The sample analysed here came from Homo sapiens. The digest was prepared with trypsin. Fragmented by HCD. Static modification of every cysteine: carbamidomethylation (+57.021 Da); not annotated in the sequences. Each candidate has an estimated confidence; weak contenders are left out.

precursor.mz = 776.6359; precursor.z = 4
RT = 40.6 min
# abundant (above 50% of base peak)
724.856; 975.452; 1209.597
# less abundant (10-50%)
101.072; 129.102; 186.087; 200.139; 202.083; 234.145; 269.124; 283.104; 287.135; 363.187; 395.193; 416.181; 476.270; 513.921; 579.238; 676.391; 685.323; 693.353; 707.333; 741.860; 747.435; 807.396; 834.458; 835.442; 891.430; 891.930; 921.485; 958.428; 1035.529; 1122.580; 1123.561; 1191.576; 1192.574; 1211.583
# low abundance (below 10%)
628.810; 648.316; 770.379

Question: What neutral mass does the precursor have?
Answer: (m/z − 1.00728) × 4 = 3102.514 Da.

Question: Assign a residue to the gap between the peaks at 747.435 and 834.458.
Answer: Gap 87.023: serine (S), residue mass 87.032.

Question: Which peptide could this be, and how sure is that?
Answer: TGQEYKPGNPPAEIGQNISSNSSASILESK
Reliability: 99%

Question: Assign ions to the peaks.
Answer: y2 at 234.15; y3 at 363.19; y4 at 476.27; y6 at 676.39; y7 at 747.44; y8 at 834.46; y9 at 921.49; y10 at 1035.53; y11 at 1122.58; y12 at 1209.60; b3 at 287.14; b4 at 416.18; b5 at 579.24; b6 at 707.33; b9 at 975.45; b13++ at 685.32; b14++ at 741.86; b15++ at 770.38; b17++ at 891.43; y1-H2O at 129.10; y12-H2O at 1191.58; y12-NH3 at 1192.57; b3-H2O at 269.12; b9-NH3 at 958.43; internal-GQ at 186.09; internal-SN at 202.08; internal-PPAE at 395.19; imm Q at 101.07; b17++ 13C at 891.93